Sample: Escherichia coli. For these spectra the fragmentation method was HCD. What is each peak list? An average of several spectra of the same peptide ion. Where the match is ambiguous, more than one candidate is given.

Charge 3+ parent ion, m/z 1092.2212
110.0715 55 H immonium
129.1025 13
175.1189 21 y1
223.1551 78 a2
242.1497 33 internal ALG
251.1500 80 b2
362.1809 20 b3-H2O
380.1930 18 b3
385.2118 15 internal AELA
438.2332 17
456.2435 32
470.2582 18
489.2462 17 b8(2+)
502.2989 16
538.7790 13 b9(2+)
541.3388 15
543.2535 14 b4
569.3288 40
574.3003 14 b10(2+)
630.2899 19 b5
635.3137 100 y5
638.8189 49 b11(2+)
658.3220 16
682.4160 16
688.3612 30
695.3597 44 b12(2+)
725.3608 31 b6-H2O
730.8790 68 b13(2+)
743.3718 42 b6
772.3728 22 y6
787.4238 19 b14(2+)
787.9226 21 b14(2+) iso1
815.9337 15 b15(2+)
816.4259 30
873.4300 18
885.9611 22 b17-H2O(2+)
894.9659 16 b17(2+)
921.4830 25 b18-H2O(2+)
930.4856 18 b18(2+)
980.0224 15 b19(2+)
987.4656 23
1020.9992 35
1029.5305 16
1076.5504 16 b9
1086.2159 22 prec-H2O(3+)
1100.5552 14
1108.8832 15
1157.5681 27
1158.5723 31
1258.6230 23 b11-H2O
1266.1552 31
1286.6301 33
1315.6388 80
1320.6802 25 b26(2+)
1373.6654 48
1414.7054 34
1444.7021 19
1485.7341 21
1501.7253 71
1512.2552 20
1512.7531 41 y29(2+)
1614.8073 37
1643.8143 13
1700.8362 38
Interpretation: HIEYSLPHVAELALGGTAVGTGLN(deam)THPEYAR (prob. 0.99)
Formula: C146H224N40O46
Calculated monoisotopic mass: 3273.6418 Da
Matched intensity: 54%
Bonds covered: 19 of 30
From protein: Fumarate hydratase class II (fumC, P05042)
Position in protein: 214-244
Species: Escherichia coli